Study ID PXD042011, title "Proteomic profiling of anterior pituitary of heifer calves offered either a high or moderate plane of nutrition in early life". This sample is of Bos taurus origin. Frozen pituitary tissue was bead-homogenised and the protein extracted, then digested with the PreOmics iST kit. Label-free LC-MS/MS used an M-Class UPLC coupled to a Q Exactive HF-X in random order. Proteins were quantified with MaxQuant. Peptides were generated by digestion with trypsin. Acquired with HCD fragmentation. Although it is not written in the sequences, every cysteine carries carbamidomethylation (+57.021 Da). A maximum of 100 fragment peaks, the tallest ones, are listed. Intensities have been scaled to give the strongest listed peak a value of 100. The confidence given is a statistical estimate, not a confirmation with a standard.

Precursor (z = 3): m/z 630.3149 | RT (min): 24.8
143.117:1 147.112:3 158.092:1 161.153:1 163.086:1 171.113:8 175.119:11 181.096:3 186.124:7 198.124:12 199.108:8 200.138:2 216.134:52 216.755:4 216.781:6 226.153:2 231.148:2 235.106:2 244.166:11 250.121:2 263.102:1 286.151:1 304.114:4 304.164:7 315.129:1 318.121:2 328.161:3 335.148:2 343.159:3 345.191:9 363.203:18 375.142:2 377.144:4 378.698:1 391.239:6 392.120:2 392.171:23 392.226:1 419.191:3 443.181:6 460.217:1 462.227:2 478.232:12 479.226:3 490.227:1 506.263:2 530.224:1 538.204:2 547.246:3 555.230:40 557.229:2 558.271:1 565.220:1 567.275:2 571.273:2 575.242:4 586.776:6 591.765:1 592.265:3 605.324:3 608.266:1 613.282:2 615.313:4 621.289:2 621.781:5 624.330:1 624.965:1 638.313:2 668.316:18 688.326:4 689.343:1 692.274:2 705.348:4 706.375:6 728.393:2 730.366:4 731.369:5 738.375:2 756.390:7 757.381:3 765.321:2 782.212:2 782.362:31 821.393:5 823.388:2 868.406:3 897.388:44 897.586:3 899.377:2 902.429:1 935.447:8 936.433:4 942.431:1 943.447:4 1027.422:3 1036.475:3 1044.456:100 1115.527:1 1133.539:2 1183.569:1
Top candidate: GKKPTEDPTNDTVDFPK
Chance of being right: 90%
Mods: none | Elemental formula: C82H129N21O30 | Monoisotopic mass: 1887.9214 Da | Explained intensity: 13% | Backbone bonds with an ion: 11 of 16 | Protein: Catenin delta 1 (CTNND1, A0ABI0NUK1) | Position in protein: 626-642 | Observed mass: 1887.923 Da
Peak annotations: 147.112 y_1 | 186.124 b_2 | 226.153 y_2-H2O | 244.166 y_2 | 378.698 b_7 2+ | 391.239 y_3 | 506.263 y_4 | 558.271 y_10-H2O 2+ | 567.275 y_10 2+ | 605.324 y_5 | 624.330 b_6-NH3 | 689.343 y_6-NH3 | 706.375 y_6 | 728.393 a_7 | 738.375 b_7-H2O | 756.390 b_7 | 821.393 y_7 | 823.388 b_15 2+ | 935.447 y_8 | 1036.475 y_9 | 1115.527 y_10-H2O | 1133.539 y_10 | 1183.569 b_11